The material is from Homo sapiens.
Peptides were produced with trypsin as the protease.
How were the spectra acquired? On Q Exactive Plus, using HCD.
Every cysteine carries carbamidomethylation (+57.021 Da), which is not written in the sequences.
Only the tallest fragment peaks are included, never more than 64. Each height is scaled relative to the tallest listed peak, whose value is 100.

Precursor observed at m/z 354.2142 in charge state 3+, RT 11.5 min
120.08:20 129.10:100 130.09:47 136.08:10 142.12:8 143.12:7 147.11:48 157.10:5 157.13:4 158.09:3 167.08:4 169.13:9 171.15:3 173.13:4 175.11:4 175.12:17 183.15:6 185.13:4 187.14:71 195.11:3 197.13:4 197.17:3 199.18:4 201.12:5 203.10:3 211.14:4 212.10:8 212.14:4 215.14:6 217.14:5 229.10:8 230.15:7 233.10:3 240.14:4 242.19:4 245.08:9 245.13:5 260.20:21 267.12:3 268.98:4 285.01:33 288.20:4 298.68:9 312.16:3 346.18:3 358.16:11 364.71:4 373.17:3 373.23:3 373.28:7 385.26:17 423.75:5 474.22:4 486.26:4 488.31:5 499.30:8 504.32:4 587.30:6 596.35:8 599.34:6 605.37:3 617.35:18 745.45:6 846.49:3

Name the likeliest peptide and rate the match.
1. TLTKEDIIK [99%]

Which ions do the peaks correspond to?
129.10 = y1-H2O | 187.14 = y3^2+ | 147.11 = y1 | 130.09 = y1-NH3 | 260.20 = y2 | 617.35 = y5 | 358.16 = internal EDI | 373.28 = y3 | 215.14 = b2 | 745.45 = y6 | 599.34 = y5-H2O | 423.75 = y7^2+ | 488.31 = y4 | 474.22 = internal TKED | 242.19 = y2-H2O | 197.13 = b2-H2O | 364.71 = y6-NH3^2+ | 486.26 = internal KEDI | 846.49 = y7 | 373.23 = y6^2+ | 373.17 = internal KED

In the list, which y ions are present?
y1, y2, y3, y4, y5, y6 and y7.